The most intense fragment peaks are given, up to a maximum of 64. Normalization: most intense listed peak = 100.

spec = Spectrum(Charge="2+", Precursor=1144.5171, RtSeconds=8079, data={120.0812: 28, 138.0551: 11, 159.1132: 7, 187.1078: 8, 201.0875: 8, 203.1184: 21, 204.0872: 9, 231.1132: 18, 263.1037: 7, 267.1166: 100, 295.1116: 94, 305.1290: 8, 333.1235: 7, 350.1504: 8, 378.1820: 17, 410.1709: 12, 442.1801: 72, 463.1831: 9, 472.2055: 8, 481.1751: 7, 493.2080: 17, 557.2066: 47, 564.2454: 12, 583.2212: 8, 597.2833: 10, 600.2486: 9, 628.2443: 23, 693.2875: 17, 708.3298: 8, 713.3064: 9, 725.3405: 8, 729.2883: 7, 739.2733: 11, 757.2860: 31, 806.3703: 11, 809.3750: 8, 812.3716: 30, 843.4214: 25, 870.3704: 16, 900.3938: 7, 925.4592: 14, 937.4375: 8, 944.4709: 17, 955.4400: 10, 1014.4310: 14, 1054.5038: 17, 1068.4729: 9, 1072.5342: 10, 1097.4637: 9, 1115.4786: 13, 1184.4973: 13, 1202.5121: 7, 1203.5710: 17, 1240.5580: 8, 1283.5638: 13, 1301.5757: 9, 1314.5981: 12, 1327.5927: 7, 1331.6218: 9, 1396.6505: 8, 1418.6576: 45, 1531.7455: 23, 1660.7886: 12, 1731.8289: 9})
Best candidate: M(+15.99)FFDAELSQMQTHVSDTSVV (confidence 99%)
Modified residues: oxidation on M1
Formula: C98H150N24O35S2
Theoretical neutral mass: 2287.0137 Da
Matched intensity: 70%
Backbone bonds with an ion: 11 of 19
Source protein: Keratin, type II cytoskeletal 5 (KRT5, P13647)
Residues: 305-324
Taxon: Homo sapiens
Order not fixed by the main ion series: M1-F2, H13-V20
Peak annotations: Imm-F 120.0812; int. VS-28 159.1132; int. VS 187.1078; int. AE 201.0875; b2-64 231.1132; int. FD 263.1037; a2 267.1166; b2 295.1116; b3-64 378.1820; int. FFD 410.1709; b3 442.1801; int. FDAE 463.1831; b4-64 493.2080; b4 557.2066; b5-64 564.2454; a5 600.2486; b5 628.2443; b6-64 693.2875; a6 729.2883; b6-18 739.2733; b6 757.2860; b7-64 806.3703; y8 843.4214; b7 870.3704; y9 944.4709; y10 1072.5342; y11 1203.5710; y12-17 1314.5981; y12 1331.6218; y13 1418.6576; y14 1531.7455; y15 1660.7886; y16 1731.8289

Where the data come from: The biological source of the sample is Homo sapiens. Sample details: material: stimulated saliva; extract: LysC and trypsin digest; method: nano-LC C18 reversed phase, Q Exactive HF, top12 DDA HCD. The experiment used HCD for fragmentation.